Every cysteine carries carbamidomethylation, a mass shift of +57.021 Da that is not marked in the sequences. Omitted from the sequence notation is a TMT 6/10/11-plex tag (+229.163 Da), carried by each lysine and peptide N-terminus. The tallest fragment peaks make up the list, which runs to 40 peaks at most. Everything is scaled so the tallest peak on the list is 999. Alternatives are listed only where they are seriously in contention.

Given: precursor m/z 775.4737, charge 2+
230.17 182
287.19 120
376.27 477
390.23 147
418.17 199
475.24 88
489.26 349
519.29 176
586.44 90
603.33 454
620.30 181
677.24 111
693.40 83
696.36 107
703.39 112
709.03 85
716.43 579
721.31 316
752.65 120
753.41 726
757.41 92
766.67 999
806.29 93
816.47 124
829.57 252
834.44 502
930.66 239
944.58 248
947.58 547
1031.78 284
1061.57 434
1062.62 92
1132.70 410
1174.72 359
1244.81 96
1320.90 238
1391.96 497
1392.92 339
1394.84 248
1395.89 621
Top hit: GMTTTLLNLK - near certain
Mass error: +0.9 ppm | Share of listed intensity explained: 66% | Backbone bonds with an ion: 9 of 9 | Peptide ends: one end was not made by the enzyme | Order taken from the database: none
Fragment assignments: {"376.27": "y1", "489.26": "y2", "603.33": "y3", "716.43": "y4", "829.57": "y5", "930.66": "y6", "1031.78": "y7", "1132.70": "y8", "287.19": "b1", "418.17": "b2", "519.29": "b3", "620.30": "b4", "721.31": "b5", "834.44": "b6", "947.58": "b7", "1061.57": "b8", "1174.72": "b9", "586.44": "y3-17", "703.39": "b5-18", "816.47": "b6-18", "390.23": "a2", "693.40": "a5", "766.67": "precursor-18(2+)", "1062.62": "b8 isotope"}

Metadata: The sample was prepared from Paratrimastix pyriformis. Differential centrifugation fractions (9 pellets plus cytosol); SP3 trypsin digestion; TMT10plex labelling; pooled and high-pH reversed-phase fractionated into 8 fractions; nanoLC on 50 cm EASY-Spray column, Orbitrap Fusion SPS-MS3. Experimental condition: material: cells; tmt channels: differential centrifugation subcellular fractions (LOPIT). Digestion of the proteins employed trypsin. Instrument: Orbitrap Fusion; fragmentation: CID. The fragment scans are low resolution (about ±0.5 m/z).